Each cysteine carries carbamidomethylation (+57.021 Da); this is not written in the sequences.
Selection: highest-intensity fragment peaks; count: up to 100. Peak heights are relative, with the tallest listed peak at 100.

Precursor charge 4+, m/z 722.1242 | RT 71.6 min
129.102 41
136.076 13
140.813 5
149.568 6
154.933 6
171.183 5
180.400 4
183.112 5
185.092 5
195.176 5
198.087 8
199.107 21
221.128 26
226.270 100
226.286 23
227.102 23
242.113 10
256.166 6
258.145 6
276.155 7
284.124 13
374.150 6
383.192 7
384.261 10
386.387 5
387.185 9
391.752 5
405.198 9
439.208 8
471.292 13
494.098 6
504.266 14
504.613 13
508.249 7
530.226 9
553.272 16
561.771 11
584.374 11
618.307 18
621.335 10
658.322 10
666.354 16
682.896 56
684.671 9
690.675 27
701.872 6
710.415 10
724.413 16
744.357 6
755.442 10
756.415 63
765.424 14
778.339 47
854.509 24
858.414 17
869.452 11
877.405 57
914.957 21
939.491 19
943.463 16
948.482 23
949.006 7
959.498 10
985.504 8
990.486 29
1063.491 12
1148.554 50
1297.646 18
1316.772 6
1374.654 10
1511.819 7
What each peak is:
  276.16 y2
  405.20 y3
  504.27 y4
  618.31 y5
  778.34 y6
  877.41 y7
  439.21 y7^2+
  990.49 y8
  1148.55 y10
  1374.65 y12
  384.26 b4
  471.29 b5
  584.37 b6
  755.44 b8
  854.51 b9
  682.90 b14^2+
  1511.82 b15
  756.42 b15^2+
  504.61 b15^3+
  869.45 b17^2+
  129.10 y1-H2O
  258.15 y2-H2O
  387.19 y3-H2O
  183.11 b2-NH3
  939.49 b19-H2O^2+
  199.11 int(PE-CO)
  227.10 int(PE)
  256.17 int(AAL)
  284.12 int(PEG)
  374.15 int(VCN)
  383.19 int(PLGD)
  530.23 int(PLGDM[Oxidation])
Top hit: KAALSIGNVKPLGDM[Oxidation]PEGTIVCNVEEK
Match confidence: almost certain
Next best: n/a
Modified residues: oxidation on M15 | Elemental formula: C123H209N33O42S2 | Monoisotopic mass: 2884.4674 Da | Intensity explained: 54% | Bond coverage: 15 of 26 | Protein match: Uncharacterized protein (CHLRE_12g535851v5, A0A2K3D552)

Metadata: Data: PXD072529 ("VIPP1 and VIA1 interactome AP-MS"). Species in the dataset: Synechocystis sp. PCC 6803 and Chlamydomonas reinhardtii. Conditions of this sample: extract: co-immunoprecipitation eluate, in-gel trypsin digest. Cleaved with trypsin. Peptide fragmentation: HCD.